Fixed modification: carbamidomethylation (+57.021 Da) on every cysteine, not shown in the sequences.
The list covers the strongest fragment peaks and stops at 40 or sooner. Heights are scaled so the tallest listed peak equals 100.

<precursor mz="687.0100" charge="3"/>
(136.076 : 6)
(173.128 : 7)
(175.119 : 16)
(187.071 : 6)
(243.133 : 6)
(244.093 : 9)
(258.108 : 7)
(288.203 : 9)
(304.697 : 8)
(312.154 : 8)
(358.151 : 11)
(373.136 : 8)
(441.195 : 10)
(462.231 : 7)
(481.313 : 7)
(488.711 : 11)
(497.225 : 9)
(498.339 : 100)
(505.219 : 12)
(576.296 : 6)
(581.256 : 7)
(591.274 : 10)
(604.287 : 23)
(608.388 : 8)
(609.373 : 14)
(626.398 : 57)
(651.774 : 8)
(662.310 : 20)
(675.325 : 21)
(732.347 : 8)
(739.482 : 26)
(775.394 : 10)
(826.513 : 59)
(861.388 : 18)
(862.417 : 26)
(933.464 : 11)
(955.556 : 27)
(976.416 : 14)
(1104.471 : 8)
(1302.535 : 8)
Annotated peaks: 175.12 is y(1) +R; 288.20 is y(2) +L; 498.34 is y(4) +PL; 626.40 is y(5) +Q; 739.48 is y(6) +I; 826.51 is y(7) +S; 955.56 is y(8) +E; 358.15 is b(3) +YGH; 505.22 is b(4) +F; 604.29 is b(5) +V; 675.33 is b(6) +A; 732.35 is b(7) +G; 861.39 is b(8) +E; 976.42 is b(9) +D; 488.71 is b(9)^2+; 1104.47 is b(10) +Q; 481.31 is y(4)-17; 609.37 is y(5)-17; 1302.54 is b(12)-18; 651.77 is b(12)-18^2+; 576.30 is a(5); 187.07 is internal GE; 244.09 is internal DQ; 258.11 is internal QE; 373.14 is internal EDQ; 136.08 is imm. Y
Best match: YGHFVAGEDQESIQPLLR
Confidence in the match: confident, 99%
Modified residues: none
Monoisotopic mass: 2058.0171 Da
Error: -4.3 ppm
Backbone bonds with an ion: 14 of 17
Protein match: Proline dehydrogenase 1, mitochondrial (PRODH, O43272)
Location: 114-131
Species: Homo sapiens
Neutral mass: 2058.008 Da

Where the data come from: The sample was taken from Homo sapiens. Frag. method: HCD.